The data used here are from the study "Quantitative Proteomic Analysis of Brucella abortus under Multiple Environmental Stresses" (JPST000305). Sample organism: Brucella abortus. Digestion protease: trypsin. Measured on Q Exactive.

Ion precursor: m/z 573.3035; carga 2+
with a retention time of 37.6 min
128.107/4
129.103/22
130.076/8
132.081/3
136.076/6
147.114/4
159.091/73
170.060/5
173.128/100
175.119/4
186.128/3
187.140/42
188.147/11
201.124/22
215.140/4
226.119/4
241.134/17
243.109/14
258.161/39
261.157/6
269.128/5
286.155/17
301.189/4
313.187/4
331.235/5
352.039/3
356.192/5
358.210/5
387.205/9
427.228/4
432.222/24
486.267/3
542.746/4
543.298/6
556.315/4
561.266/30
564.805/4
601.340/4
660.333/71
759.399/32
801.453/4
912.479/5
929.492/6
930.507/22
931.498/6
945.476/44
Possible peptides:
1. TVWVVEGNNK - 0.99
PTMs: none
Molecular formula: C51H80N14O16
Calculated mass: 1144.5877 Da
Precursor mass error: +4.2 ppm
Explained intensity: 69%
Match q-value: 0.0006
Protein's organism: Brucella abortus
Neutral mass: 1144.592 Da
Termini: one end was not made by the enzyme
Order not fixed by the main ion series: T1-V2, G7-N8
Ion assignments: [(147.114, "y1 +K"), (261.157, "y2 +N"), (432.222, "y4 +GN"), (561.266, "y5 +E"), (660.333, "y6 +V"), (759.399, "y7 +V"), (945.476, "y8 +W"), (201.124, "b2 +TV"), (387.205, "b3 +W"), (486.267, "b4 +V"), (129.103, "y1-H2O"), (173.128, "a2"), (258.161, "internal VW-CO"), (286.155, "internal VW"), (159.091, "W immonium")]